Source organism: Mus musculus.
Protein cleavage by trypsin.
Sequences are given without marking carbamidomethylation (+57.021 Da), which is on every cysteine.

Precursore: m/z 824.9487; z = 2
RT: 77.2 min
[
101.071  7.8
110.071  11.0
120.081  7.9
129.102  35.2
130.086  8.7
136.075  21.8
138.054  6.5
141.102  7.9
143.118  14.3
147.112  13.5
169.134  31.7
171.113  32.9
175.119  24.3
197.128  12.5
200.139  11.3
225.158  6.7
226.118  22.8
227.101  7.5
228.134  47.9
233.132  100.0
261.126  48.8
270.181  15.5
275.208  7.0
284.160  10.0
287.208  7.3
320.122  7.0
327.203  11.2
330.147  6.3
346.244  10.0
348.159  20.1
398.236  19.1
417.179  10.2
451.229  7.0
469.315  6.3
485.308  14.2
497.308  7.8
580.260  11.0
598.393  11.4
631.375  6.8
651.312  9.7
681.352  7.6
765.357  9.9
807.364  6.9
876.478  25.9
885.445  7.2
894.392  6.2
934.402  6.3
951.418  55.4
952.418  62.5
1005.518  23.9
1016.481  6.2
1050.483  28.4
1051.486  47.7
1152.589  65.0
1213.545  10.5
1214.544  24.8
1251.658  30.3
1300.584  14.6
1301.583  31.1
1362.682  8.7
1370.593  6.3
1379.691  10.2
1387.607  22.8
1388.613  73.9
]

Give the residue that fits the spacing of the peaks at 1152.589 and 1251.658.
The distance between the peaks is 99.069, which fits the residue mass of valine (V), 99.068.

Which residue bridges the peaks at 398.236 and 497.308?
The two peaks differ by 99.072; this matches valine (V), residue mass 99.068.

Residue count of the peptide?
It contains 16 residues.

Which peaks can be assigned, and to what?
101.071 imm(Q), 120.081 imm(F), 129.102 y1-H2O, 130.086 y1-NH3, 143.118 a2, 147.112 y1, 171.113 b2, 270.181 b3, 275.208 y2, 327.203 internal VVQ, 346.244 y3, 398.236 b4, 469.315 a5, 497.308 b5, 631.375 y6, 681.352 y13-H2O^2+, 876.478 y9, 1005.518 y10, 1152.589 y11, 1251.658 y12, 1362.682 y13-NH3

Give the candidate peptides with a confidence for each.
AVVQVFEGTSGIDAKK
Estimated confidence: confident, 99%
Alternative assignments: none in contention
Looks chimeric with: M[+15.9949]ISSYVGENAEFER (2+, m/z 824.37): 175.119 y1, 261.126 b2, 348.159 b3, 451.229 y3, 651.312 y5, 894.392 y7, 951.418 y8, 1050.483 y9, 1213.545 y10, 1300.584 y11, 1387.607 y12